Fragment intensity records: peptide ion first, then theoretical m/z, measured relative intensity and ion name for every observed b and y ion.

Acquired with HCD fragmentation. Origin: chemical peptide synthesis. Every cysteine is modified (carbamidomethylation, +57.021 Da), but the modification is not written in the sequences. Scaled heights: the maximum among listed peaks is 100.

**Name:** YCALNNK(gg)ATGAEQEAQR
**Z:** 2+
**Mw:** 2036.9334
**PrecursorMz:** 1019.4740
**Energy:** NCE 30
Ion m/z | int | Annotation
175.119 | 14.0 | y1
303.178 | 12.0 | y2
324.101 | 30.0 | b2
374.215 | 24.0 | y3
395.138 | 59.0 | b3
503.257 | 15.0 | y4
508.222 | 11.0 | b4
622.265 | 8.0 | b5
631.316 | 20.0 | y5
651.823 | 2.0 | y11++
708.845 | 5.0 | y12++
736.308 | 9.0 | b6
760.358 | 22.0 | y6
765.866 | 8.0 | y13++
822.408 | 9.0 | y14++
831.396 | 14.0 | y7
857.927 | 11.0 | y15++
888.417 | 72.0 | y8
937.942 | 4.0 | y16++
978.446 | 11.0 | b7
989.465 | 86.0 | y9
1049.483 | 8.0 | b8
1060.502 | 100.0 | y10
1150.531 | 5.0 | b9
1302.640 | 21.0 | y11
1416.683 | 21.0 | y12
1530.725 | 25.0 | y13
1643.810 | 5.0 | y14
1714.847 | 4.0 | y15

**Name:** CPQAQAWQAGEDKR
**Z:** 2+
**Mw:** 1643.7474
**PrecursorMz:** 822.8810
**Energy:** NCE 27
Ion m/z | int | Annotation
175.119 | 17.0 | y1
303.214 | 100.0 | y2
386.149 | 45.0 | b3
457.186 | 38.0 | b4
585.245 | 44.0 | b5
604.305 | 17.0 | y5
656.282 | 47.0 | b6
675.342 | 42.0 | y6
694.339 | 48.0 | y12++
742.866 | 44.0 | y13++
803.401 | 17.0 | y7
842.361 | 12.0 | b7
989.480 | 69.0 | y8
1060.517 | 61.0 | y9
1188.576 | 58.0 | y10
1259.613 | 46.0 | y11
1342.548 | 22.0 | b12

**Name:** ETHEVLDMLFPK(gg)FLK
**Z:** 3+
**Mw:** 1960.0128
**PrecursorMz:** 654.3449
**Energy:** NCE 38
Ion m/z | int | Annotation
147.113 | 12.0 | y1
260.197 | 3.0 | y2
368.156 | 12.0 | b3
373.732 | 23.0 | y5++
407.265 | 12.0 | y3
447.266 | 5.0 | y6++
497.199 | 32.0 | b4
596.267 | 28.0 | b5
649.403 | 17.0 | y4
709.352 | 14.0 | b6
746.456 | 100.0 | y5
824.378 | 73.0 | b7
893.524 | 28.0 | y6
955.419 | 37.0 | b8
1006.608 | 6.0 | y7
1068.503 | 7.0 | b9